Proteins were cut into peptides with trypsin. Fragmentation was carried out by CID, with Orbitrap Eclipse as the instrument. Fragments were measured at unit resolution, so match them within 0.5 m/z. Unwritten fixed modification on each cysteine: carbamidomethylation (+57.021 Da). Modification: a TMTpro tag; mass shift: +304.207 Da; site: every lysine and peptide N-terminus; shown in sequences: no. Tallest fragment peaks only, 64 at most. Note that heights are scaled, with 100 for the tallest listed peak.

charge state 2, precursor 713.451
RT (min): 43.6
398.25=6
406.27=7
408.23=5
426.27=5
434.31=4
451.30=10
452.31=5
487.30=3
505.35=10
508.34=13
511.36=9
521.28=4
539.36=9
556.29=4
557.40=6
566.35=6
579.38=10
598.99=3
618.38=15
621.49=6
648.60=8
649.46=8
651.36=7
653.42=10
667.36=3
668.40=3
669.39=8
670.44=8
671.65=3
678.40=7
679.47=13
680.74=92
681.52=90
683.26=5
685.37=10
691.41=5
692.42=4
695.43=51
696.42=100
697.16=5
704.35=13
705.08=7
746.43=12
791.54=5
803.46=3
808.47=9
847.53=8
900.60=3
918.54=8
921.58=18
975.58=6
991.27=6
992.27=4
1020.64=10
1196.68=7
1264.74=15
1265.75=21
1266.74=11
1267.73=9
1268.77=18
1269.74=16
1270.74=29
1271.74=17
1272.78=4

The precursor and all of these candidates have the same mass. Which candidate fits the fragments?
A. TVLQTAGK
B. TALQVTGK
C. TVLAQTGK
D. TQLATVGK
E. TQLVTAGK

Choice A, TVLQTAGK. The b and y ion matches total 14 for A, 6 for B, 10 for C, 6 for D and 10 for E.

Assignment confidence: 99%
Peaks accounted for: 406.27 b1; 434.31 y1-NH3; 451.30 y1; 487.30 b2-H2O; 505.35 b2; 508.34 y2; 579.38 y3; 618.38 b3; 704.35 precursor-H2O^2+; 746.43 b4; 791.54 y5-NH3; 808.47 y5; 847.53 b5; 900.60 b6-H2O; 918.54 b6; 921.58 y6; 975.58 b7; 1020.64 y7